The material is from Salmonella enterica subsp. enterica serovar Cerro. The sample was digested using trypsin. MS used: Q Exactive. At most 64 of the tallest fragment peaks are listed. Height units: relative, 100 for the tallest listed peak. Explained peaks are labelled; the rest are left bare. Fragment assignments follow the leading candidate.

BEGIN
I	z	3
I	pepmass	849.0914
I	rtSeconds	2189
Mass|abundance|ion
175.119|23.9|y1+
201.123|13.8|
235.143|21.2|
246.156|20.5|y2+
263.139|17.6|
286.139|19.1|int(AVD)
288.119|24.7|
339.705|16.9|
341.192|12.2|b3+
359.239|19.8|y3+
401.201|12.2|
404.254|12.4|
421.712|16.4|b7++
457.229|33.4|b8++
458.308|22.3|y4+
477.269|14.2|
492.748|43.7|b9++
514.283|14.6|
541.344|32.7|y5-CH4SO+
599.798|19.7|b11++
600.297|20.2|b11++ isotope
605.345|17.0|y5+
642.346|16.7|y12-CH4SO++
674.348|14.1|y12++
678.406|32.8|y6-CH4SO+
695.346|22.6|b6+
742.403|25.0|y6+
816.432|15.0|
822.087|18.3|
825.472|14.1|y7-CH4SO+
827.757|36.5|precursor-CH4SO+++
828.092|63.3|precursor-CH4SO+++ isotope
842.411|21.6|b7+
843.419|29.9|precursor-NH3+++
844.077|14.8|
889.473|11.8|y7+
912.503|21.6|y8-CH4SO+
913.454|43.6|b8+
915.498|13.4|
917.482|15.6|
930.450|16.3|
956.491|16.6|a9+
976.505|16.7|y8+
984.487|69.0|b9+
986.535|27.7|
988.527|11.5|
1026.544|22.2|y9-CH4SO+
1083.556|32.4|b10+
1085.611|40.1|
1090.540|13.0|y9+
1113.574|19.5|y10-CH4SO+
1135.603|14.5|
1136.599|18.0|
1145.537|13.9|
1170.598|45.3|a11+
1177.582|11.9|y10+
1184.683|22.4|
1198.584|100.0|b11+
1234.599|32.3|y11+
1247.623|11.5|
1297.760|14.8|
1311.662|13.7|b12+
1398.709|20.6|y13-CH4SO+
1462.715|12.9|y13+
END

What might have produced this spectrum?
SPRPQEFAAVDLGSNSFHM(+15.99)VIAR, 0.99